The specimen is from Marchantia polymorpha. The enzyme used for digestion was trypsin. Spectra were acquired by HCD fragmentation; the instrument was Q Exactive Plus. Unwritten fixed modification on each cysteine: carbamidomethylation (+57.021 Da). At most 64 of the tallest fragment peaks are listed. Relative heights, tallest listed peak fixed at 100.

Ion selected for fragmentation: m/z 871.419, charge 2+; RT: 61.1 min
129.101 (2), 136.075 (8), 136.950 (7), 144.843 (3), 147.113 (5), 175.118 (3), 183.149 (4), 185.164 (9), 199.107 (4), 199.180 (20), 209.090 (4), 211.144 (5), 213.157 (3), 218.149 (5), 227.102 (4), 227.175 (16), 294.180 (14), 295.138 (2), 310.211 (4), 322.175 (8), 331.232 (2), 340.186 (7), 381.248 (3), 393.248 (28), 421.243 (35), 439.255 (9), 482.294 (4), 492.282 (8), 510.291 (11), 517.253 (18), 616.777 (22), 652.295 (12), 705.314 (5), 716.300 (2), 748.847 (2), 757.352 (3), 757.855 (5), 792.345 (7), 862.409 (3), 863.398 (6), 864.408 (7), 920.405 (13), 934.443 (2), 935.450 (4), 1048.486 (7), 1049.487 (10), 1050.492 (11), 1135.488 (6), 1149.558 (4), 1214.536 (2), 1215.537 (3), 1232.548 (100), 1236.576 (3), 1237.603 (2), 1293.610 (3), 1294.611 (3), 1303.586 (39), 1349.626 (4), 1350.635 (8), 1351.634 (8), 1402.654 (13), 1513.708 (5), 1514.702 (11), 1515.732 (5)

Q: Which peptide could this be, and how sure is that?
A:
- EPIVAPSQGASGMPMNR	0.99

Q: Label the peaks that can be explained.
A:
175.118  y1
517.253  y4
705.314  y6
792.345  y7
920.405  y9
1135.488  y11
1232.548  y12
616.777  y12²⁺
1303.586  y13
652.295  y13²⁺
1402.654  y14
1515.732  y15
227.102  b2
340.186  b3
439.255  b4
510.291  b5
1214.536  y12-H2O
209.090  b2-H2O
322.175  b3-H2O
421.243  b4-H2O
492.282  b5-H2O
199.107  a2
482.294  a5
862.409  prec-H2O²⁺
183.149  internal PI-CO
185.164  internal IV-CO
211.144  internal PI
213.157  internal IV
310.211  internal PIV
381.248  internal PIVA
1215.537  y12-H2O+i